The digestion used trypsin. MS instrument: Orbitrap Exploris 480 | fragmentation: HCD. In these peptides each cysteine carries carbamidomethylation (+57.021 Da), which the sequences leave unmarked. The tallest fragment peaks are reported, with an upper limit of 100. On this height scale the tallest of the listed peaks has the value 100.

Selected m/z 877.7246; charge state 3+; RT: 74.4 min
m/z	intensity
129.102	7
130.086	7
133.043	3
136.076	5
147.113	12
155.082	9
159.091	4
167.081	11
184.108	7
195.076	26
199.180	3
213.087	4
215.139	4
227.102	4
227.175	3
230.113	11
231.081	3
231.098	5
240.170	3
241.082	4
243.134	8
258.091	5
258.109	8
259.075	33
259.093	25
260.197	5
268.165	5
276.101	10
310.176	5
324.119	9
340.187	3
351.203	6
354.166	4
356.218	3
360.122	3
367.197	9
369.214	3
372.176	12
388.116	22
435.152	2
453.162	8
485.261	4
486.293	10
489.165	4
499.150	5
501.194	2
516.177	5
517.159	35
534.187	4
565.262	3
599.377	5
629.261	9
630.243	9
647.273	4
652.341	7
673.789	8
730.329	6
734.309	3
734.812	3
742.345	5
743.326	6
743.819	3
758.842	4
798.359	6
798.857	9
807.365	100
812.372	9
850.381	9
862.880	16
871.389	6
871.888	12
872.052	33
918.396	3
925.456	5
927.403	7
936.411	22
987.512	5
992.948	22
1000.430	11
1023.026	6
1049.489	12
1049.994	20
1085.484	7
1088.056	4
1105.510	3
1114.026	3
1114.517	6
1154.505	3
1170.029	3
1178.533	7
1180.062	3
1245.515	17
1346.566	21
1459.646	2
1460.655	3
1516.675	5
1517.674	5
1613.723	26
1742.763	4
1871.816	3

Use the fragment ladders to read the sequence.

The precursor at m/z 877.7246 with charge 3+ has a neutral mass of 2630.152 Da.

y series from the C-terminal end, starting value H2O + H+ (19.018):
y1 147.113: +128.095 = K
y2 310.176: +163.063 = Y
y3 367.197: +57.021 = G
y5 652.341: +285.144 = perhaps E + R, or V + W (order unknown)
y6 812.372: +160.031 = C(+57.02)
y7 925.456: +113.084 = L/I
y8 1085.484: +160.028 = C(+57.02)
y9 1245.515: +160.031 = C(+57.02)
y10 1346.566: +101.051 = T
y11 1459.646: +113.080 = L/I
y12 1516.675: +57.029 = G
y13 1613.723: +97.048 = P
y14 1742.763: +129.040 = E
y15 1871.816: +129.053 = E
From the end of the y ladder to the whole peptide (MH+): 759.34 = unidentified residues

The b series is read from the N-terminus and starts from a proton (1.007):
b2 276.101: +275.094 = perhaps M(+15.99) + Q (order unknown)
b4 534.187: +258.086 = maybe E + E
b5 647.273: +113.086 = L/I

Joining the ladders at b 647.273 and y 1871.816: 113.08 = L/I

What the steps support is {275.094}{258.086}LLEEPGLTCCLC{285.144}GYK; they leave the rest open. Leu and Ile weigh the same, so both are written L.

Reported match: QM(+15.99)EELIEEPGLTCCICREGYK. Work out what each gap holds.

QM(+15.99) weighs 275.094, for the gap of 275.094.
EE weighs 258.085, for the gap of 258.086.
RE weighs 285.144, for the gap of 285.144.
Calculated mass 2630.148 Da; observed 2630.152 Da.

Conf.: 99%
Interpreted peaks: y13 2+ (807.365), b4-NH3 (517.159), parent-NH3 3+ (872.052), b2-NH3 (259.075), y13 (1613.723), int EE (259.093), y16 2+ (992.948), y15 2+ (936.411), b3-NH3 (388.116), y10 (1346.566), y17 2+ 13C (1049.994), y9 (1245.515), y14-H2O 2+ (862.880), y14 2+ (871.888), int EEL (372.176), y17 2+ (1049.489), y1 (147.113), b8-H2O (1000.430), b2 (276.101), int PG (155.082), y13-NH3 2+ (798.857), b5-H2O (629.261), y6 (812.372), b5-NH3 (630.243), y3 (367.197), int EL (243.134), y10 2+ (673.789), y8 (1085.484), y1-H2O (129.102), y5 (652.341), y15-H2O 2+ (927.403), y1-NH3 (130.086), y19 2+ (1178.533), b7-H2O (871.389), y11 2+ (730.329), y13-H2O 2+ (798.359), b6-NH3 (743.326), int PGL (268.165), b6-H2O (742.345), y12 13C (1517.674), y12 (1516.675), y2 (310.176), b4-H2O (516.177), imm. Y (136.076), b2-H2O (258.091), int EE-CO (231.098), y7 (925.456), int EP (227.102), int EEL-H2O (354.166), b4 (534.187), int LT (215.139), int EELI (485.261), int EE-H2O (241.082), y14 (1742.763), b5 (647.273), y12 2+ (758.842), b10-H2O (1154.505), int LI-CO (199.180), int PGLT (369.214), y19-NH3 2+ (1170.029), y18-NH3 2+ (1105.510), int ELI (356.218), imm. C(cam) (133.043), int LI (227.175), y15 (1871.816), y18 2+ (1114.026), y11 13C (1460.655), y11 (1459.646)